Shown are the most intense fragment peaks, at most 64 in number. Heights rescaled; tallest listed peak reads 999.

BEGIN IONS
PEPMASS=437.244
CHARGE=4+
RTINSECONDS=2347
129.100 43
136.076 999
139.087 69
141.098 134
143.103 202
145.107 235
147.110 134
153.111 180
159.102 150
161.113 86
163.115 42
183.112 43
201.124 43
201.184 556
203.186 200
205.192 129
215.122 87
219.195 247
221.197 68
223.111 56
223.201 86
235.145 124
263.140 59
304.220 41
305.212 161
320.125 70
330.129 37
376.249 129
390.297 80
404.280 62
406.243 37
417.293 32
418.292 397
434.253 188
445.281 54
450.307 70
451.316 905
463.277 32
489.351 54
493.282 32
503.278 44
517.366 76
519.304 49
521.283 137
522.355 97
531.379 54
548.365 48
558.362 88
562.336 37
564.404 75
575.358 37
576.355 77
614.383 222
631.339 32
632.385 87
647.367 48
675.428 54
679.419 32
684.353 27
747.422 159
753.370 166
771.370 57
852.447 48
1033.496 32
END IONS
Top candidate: [iTRAQ8plex]-ESYSVYVYK[iTRAQ8plex] (0.99)
PTMs: an iTRAQ 8-plex tag on the N-terminus and an iTRAQ 8-plex tag on K9
Molecular formula: C68[13C]14H124N16[15N]2O23
Measured neutral mass: 1744.947 Da
Order taken from the database: V5-Y6
Fragment matches: 451.316 -> y1+, 614.383 -> y2+, 434.253 -> b1+, 521.283 -> b2+, 684.353 -> b3+, 771.370 -> b4+, 1033.496 -> b6+, 503.278 -> b2-H2O+, 753.370 -> b4-H2O+, 852.447 -> b5-H2O+, 493.282 -> a2+, 136.076 -> imm(Y), 305.212 -> intact tag

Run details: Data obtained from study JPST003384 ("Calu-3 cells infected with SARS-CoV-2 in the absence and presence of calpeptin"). Species: Homo sapiens. Conditions of this sample: strain: Calu-3; material: cells. The peptides result from digestion with trypsin. Instrument = TripleTOF 5600.